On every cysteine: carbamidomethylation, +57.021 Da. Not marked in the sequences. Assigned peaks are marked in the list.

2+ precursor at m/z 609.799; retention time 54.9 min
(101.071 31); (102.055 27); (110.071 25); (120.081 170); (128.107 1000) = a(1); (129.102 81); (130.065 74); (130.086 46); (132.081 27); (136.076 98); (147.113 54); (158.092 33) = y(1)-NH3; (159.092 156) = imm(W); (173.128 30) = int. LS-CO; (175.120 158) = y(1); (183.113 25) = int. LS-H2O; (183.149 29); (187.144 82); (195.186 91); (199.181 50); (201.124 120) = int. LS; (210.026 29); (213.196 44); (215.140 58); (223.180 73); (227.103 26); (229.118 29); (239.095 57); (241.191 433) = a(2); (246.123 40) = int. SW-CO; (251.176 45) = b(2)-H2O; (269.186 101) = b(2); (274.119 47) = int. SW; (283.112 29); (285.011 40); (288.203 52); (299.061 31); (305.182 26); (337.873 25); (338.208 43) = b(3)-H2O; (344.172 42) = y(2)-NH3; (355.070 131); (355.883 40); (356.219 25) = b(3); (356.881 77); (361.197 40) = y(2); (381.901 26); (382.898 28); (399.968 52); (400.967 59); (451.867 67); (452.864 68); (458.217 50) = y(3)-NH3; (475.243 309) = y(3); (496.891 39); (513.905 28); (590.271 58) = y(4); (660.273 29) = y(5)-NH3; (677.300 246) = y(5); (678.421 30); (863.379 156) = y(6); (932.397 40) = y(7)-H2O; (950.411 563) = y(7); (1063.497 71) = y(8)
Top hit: [Acetyl]-LLSWSDNWR
Reliability: 99%
PTMs: acetylation on the N-terminus
Molecular formula: C56H79N15O16
Calculated monoisotopic mass: 1217.5829 Da
Explained intensity: 65%
Bond coverage: 8 of 8
Taxon: Homo sapiens
Order not fixed by the main ion series: none

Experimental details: Biological source: Homo sapiens. Conditions of this sample: material: ejaculated spermatozoa. The enzyme used for digestion was trypsin. The data were collected using HCD fragmentation.